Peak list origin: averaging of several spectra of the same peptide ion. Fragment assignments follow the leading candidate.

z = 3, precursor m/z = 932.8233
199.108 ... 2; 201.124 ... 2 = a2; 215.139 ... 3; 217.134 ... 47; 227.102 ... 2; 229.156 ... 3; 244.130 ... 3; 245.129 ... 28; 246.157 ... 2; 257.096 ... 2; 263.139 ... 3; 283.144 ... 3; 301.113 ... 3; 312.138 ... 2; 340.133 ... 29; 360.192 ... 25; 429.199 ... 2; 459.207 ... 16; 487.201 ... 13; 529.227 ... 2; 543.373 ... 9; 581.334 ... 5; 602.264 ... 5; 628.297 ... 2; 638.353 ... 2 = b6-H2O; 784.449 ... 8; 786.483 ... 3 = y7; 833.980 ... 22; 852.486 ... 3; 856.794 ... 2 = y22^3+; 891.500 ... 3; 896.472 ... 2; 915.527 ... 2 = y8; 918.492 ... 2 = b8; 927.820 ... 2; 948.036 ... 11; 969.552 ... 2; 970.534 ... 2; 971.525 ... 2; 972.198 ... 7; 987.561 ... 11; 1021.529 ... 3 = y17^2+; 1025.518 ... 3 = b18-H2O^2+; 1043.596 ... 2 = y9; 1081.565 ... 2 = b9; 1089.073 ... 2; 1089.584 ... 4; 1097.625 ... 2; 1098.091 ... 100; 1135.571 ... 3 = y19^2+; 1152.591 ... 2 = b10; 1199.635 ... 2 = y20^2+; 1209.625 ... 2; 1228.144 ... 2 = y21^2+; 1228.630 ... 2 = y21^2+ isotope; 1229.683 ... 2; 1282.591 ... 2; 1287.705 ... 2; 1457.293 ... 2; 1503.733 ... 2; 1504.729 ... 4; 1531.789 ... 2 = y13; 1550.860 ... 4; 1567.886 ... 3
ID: LDLGKEVYYALTEEEKEGVLEQLK
ID confidence: likely
Lower-ranked matches: IDLGKEVYYALTEEEKEGVLEQLK (long shot)

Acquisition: Sample from Escherichia coli. Fragmentation by HCD.